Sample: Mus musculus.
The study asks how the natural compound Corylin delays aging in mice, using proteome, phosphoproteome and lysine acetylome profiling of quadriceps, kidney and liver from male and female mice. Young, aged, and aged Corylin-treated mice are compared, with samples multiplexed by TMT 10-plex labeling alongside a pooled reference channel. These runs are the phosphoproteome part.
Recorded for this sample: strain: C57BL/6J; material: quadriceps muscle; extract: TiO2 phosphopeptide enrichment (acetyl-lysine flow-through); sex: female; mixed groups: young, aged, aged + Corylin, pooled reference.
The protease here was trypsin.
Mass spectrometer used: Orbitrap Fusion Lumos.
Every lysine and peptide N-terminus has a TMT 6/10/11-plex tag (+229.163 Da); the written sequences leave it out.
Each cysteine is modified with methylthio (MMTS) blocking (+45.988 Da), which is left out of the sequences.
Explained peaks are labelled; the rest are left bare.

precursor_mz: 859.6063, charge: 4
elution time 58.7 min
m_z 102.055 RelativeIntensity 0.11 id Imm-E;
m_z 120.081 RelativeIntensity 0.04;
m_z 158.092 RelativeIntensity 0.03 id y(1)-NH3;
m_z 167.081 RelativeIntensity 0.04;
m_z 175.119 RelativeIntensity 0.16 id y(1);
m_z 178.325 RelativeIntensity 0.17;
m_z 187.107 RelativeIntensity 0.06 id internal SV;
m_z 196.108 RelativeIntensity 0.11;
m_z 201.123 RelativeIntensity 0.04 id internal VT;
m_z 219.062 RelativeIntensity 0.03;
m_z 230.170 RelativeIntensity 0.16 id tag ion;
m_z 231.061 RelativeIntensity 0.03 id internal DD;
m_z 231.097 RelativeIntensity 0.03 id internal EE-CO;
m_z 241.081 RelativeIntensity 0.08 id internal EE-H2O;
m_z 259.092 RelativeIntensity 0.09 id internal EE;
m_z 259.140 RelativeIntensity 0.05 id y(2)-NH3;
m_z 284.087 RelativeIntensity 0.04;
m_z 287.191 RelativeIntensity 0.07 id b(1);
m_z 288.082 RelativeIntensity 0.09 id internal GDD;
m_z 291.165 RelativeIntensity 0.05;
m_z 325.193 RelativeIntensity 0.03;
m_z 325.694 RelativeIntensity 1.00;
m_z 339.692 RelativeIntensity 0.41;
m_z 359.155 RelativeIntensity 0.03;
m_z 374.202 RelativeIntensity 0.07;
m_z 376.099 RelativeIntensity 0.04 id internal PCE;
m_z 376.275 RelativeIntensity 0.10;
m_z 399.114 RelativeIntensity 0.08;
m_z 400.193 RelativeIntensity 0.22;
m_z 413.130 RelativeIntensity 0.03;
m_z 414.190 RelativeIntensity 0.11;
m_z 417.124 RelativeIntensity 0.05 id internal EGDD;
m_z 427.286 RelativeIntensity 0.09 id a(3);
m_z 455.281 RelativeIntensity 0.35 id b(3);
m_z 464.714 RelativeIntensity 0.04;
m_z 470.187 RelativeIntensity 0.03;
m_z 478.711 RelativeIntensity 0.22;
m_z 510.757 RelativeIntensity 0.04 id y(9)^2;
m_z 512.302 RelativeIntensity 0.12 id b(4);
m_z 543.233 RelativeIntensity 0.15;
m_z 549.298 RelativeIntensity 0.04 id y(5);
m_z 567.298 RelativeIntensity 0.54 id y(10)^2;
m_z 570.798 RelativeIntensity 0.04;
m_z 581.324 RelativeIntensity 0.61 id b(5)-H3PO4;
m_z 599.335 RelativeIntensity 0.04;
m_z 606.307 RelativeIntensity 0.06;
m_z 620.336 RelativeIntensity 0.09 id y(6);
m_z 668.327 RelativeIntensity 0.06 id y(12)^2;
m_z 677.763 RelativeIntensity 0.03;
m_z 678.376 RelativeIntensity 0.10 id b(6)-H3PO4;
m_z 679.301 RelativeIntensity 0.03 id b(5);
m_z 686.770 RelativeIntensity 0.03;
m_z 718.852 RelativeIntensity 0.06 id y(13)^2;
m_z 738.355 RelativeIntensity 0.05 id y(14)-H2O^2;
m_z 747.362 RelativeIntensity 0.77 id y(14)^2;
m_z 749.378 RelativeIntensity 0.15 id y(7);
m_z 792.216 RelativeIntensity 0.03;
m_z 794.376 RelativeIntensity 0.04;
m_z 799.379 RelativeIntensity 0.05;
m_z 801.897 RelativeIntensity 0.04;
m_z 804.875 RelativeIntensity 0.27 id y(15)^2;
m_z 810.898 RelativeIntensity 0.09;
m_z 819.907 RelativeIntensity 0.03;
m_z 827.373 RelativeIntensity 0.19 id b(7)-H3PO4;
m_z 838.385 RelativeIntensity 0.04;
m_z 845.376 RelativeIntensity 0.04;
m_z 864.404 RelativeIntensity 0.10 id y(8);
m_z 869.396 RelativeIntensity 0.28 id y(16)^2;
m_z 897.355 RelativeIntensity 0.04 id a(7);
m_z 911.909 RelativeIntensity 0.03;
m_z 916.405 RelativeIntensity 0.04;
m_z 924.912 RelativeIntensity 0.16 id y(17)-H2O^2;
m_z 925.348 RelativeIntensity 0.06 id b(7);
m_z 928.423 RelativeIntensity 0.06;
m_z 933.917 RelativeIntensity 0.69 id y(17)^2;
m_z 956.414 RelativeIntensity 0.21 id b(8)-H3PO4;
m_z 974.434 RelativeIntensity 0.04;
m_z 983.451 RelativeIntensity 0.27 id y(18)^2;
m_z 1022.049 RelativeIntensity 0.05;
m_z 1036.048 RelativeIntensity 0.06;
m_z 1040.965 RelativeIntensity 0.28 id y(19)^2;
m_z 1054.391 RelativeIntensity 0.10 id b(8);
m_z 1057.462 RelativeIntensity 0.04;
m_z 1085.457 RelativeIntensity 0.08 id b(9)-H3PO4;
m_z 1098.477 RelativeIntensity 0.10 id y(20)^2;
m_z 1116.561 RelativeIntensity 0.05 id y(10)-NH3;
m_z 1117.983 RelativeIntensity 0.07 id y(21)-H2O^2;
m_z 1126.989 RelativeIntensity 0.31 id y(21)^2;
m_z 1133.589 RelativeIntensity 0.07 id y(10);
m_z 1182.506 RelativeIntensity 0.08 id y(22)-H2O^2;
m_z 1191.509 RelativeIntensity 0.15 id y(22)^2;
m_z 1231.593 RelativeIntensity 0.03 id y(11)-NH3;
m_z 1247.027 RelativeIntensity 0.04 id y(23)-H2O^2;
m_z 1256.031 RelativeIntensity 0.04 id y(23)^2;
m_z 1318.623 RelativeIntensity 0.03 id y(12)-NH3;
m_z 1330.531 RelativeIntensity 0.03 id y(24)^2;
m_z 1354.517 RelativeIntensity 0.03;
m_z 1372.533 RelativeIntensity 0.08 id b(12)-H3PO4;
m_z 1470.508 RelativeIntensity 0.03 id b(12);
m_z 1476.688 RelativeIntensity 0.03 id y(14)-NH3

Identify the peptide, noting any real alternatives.
GPAGS(ph)PCEEGDDVEEDGTSDLRDEASSVTR
Confidence: 0.99
Runners-up: none in contention

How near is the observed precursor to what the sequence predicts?
Theoretical m/z = 859.6064, thus error = -0.1 ppm.